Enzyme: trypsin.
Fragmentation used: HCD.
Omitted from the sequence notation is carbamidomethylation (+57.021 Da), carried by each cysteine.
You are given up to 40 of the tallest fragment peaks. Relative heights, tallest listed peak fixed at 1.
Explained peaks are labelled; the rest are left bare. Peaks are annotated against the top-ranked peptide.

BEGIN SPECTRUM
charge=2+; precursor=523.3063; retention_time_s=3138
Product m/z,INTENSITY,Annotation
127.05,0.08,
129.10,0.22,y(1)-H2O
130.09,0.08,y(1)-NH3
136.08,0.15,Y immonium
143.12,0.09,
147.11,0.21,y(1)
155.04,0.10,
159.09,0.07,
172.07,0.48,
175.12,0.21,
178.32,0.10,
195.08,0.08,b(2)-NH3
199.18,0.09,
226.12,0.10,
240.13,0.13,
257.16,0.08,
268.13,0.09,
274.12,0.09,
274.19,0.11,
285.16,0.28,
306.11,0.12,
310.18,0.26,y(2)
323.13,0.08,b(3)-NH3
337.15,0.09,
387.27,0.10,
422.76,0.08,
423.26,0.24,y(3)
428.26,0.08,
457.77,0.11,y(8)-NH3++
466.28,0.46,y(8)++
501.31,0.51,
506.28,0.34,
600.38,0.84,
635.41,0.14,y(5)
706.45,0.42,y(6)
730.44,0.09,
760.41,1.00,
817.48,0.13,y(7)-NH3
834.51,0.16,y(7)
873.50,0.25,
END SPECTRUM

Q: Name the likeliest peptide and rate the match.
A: NPQALVLYK (0.99)

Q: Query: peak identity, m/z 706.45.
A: You are looking at y(6) at m/z 706.45, which corresponds to the last 6 residues (ALVLYK), charge 1+.

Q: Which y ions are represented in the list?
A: y1, y2, y3, y5, y6, y7 and y8.

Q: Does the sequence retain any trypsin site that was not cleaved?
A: No missed cleavages.